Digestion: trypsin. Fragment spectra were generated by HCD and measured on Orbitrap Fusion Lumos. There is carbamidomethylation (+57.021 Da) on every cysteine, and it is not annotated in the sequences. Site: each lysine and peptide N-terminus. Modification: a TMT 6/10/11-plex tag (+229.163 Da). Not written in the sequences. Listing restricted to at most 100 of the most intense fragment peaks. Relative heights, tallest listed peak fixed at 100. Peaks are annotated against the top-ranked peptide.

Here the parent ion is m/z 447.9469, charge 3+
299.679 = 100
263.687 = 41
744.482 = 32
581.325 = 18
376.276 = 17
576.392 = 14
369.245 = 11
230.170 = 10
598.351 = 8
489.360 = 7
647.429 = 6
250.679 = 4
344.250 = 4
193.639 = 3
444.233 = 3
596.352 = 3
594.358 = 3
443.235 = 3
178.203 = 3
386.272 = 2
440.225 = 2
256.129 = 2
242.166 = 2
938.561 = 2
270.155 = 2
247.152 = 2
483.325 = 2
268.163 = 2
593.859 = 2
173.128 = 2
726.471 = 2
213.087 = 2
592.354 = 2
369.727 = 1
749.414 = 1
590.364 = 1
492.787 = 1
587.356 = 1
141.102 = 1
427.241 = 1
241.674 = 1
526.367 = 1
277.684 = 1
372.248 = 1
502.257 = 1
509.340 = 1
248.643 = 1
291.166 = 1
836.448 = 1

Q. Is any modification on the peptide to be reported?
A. Nope.

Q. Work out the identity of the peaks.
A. 376.276 y1 +K | 489.360 y2 +L | 576.392 y3 +S | 647.429 y4 +A | 744.482 y5 +P | 386.272 b1 +R | 193.639 b1²⁺ | 483.325 b2 +P | 242.166 b2²⁺ | 598.351 b3 +D | 299.679 b3²⁺ | 427.241 b6²⁺ +PAS | 726.471 y5-H2O | 581.325 b3-NH3 | 291.166 b3-NH3²⁺ | 749.414 b5-NH3 | 836.448 b6-NH3 | 213.087 internal-PD | 256.129 internal-PAS | 230.170 tag ion

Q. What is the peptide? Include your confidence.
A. RPDPASLK
Estimated confidence: very high

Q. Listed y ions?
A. y1, y2, y3, y4 and y5.

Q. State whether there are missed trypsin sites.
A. No.

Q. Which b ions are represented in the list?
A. b1, b2, b3 and b6.